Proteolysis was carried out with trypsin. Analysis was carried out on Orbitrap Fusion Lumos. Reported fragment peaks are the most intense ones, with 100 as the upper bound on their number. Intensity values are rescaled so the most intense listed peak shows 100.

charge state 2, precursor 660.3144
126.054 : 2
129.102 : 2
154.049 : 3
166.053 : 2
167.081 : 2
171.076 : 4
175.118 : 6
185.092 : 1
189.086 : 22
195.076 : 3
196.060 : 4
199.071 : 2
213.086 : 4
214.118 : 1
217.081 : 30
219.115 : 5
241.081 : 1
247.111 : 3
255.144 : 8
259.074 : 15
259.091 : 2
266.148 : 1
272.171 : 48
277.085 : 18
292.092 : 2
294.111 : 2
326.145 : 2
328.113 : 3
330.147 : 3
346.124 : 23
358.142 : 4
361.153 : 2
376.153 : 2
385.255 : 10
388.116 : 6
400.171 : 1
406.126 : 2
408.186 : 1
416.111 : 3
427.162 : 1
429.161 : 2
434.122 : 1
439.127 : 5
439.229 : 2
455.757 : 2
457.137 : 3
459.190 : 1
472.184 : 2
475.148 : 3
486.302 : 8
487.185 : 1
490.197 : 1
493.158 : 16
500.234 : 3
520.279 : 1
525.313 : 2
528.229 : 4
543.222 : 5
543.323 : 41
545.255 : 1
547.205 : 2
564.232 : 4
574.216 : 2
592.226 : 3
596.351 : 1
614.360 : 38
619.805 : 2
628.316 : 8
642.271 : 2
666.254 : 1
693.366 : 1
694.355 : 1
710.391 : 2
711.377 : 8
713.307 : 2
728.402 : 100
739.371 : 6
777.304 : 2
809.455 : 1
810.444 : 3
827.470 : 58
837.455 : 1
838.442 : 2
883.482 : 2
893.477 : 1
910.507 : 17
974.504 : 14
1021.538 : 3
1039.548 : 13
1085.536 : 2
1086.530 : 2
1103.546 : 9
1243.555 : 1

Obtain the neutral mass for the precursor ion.
1318.614 Da, from (m/z − 1.00728) × 2.

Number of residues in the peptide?
Its length is 12 residues.

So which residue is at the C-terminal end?
Arginine, R.

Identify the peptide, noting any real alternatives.
SEEM[Oxidation]VNAGTIPR (99%)

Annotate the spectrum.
{"y7": 728.402, "y8": 827.470, "y2": 272.171, "y5": 543.323, "y6": 614.360, "b2": 217.081, "b3": 346.124, "a2": 189.086, "int. EM[Oxidation]": 277.085, "y9-CH4SO": 910.507, "b4": 493.158, "int. EM[Oxidation]-H2O": 259.074, "y9": 974.504, "y10-CH4SO": 1039.548, "y3": 385.255, "y10": 1103.546, "y2-NH3": 255.144, "y7-NH3": 711.377, "prec-CH4SO 2+": 628.316, "y4": 486.302, "y1": 175.118, "int. EEM[Oxidation]-H2O": 388.116, "int. M[Oxidation]V-CO": 219.115, "a5": 564.232, "int. EM[Oxidation]V-H2O": 358.142, "b5-CH4SO": 528.229, "y8-NH3": 810.444, "b3-H2O": 328.113, "b5": 592.226, "int. M[Oxidation]V": 247.111, "b4-H2O": 475.148, "b7": 777.304, "y5-H2O": 525.313, "y10-NH3": 1086.530, "int. EM[Oxidation]V": 376.153, "b7-CH4SO": 713.307, "y7-H2O": 710.391, "int. M[Oxidation]VN": 361.153, "int. EEM[Oxidation]": 406.126, "b4-CH4SO": 429.161, "b6-CH4SO": 642.271, "b2-H2O": 199.071, "y10-H2O": 1085.536, "int. EE": 259.091, "b5-H2O": 574.216, "y6-H2O": 596.351, "int. EE-H2O": 241.081, "int. VN": 214.118, "y8-H2O": 809.455, "int. EM[Oxidation]VN": 490.197}

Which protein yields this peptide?
Outer membrane efflux protein (Fjoh_1671, A5FJB2), residues 174 to 185.

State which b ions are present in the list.
b2, b3, b4, b5 and b7.

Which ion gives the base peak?
m/z: 728.402 | Ion: y7 | Description: the last 7 residues (NAGTIPR), charge 1+

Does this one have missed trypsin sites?
The peptide contains none.